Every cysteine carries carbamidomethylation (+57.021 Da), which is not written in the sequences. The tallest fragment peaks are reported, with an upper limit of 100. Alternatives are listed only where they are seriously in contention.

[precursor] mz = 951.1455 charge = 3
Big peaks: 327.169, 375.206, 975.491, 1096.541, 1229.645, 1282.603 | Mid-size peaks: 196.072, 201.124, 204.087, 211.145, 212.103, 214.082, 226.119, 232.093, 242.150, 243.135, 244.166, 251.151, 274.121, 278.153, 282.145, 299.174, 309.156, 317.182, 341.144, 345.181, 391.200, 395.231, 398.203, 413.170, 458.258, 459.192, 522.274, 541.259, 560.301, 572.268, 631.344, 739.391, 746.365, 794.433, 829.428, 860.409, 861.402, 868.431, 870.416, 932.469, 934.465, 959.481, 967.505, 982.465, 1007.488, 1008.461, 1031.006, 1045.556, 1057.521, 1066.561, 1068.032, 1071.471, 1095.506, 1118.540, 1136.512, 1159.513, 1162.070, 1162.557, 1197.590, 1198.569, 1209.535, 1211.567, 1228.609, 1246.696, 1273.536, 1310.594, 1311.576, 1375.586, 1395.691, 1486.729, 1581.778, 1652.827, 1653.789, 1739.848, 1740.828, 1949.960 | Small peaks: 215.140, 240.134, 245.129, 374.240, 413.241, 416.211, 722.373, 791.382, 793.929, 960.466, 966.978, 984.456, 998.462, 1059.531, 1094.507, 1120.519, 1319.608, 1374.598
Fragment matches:
m/z 975.491: y18²⁺
m/z 327.169: b4-H2O
m/z 1282.603: y12
m/z 1096.541: y10
m/z 982.465: b11-NH3
m/z 1211.567: y11
m/z 1395.691: y13
m/z 631.344: y6
m/z 214.082: b3-H2O
m/z 860.409: y8
m/z 1949.960: y18
m/z 1581.778: y14
m/z 345.181: b4
m/z 1197.590: y23²⁺
m/z 1068.032: y20²⁺
m/z 317.182: a4
m/z 959.481: y9
m/z 1652.827: y15
m/z 1739.848: y16
m/z 1162.070: y22²⁺
m/z 226.119: internal QP
m/z 201.124: internal SL
m/z 560.301: y5
m/z 870.416: y16²⁺
m/z 1031.006: y19-NH3²⁺
m/z 1118.540: y21²⁺
m/z 243.135: y4-H2O²⁺
m/z 458.258: b5
m/z 232.093: b3
m/z 861.402: y16-H2O²⁺
m/z 211.145: internal PL
m/z 746.365: y7
m/z 966.978: y18-NH3²⁺
m/z 374.240: y3
m/z 1059.531: y20-NH3²⁺
m/z 791.382: y14²⁺
Best match: GSSLIASTGQPLSAWLADHVNDAGENLK (very strong)
Calculated monoisotopic mass: 2850.4148 Da
Precursor error: -0.0 ppm
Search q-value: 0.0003
Protein match: Mannose-6-phosphate isomerase (M513_07496, A0A085NE59)
Protein positions: 52-79
Taxon: Trichuris suis
Stretches of unproven order: G1-S3, G9-Q10, P11-L12, G24-E25, N26-K28

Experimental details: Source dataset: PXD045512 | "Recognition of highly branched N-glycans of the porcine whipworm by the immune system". The sample originates from Trichuris suis. SDS-PAGE band excised, reduced, alkylated, in-gel trypsin digestion; nano-LC on Acclaim PepMap C18 (25 cm) with acetonitrile/formic acid gradient; Q Exactive HF Orbitrap, positive mode, top-10 HCD data-dependent acquisition. Protease for the digest: trypsin.